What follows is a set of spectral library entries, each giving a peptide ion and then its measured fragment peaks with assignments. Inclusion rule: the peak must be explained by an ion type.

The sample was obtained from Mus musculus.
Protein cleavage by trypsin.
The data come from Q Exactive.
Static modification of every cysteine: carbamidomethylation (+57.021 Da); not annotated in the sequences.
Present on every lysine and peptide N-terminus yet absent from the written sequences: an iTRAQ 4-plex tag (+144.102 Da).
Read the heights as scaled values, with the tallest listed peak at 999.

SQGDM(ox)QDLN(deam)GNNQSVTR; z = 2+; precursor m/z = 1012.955
145.109 / 183 = intact tag; 175.119 / 198 = y1+; 204.146 / 74 = a1+; 232.142 / 147 = b1+; 276.167 / 83 = y2+; 360.200 / 106 = b2+; 417.221 / 103 = b3+; 462.266 / 78 = y4+; 532.249 / 666 = b4+; 615.285 / 124 = b5-CH4SO+;
687.341 / 65 = y6-NH3+; 704.369 / 71 = y6+; 743.344 / 64 = b6-CH4SO+; 858.365 / 234 = b7-CH4SO+; 875.432 / 999 = y8+; 922.372 / 113 = b7+; 972.448 / 135 = y9-H2O+; 973.431 / 84 = y9-NH3+; 990.459 / 326 = y9+; 1086.474 / 97 = b9-CH4SO+;
1103.543 / 300 = y10+; 1429.668 / 81 = y13-CH4SO+
Match confidence: 0.98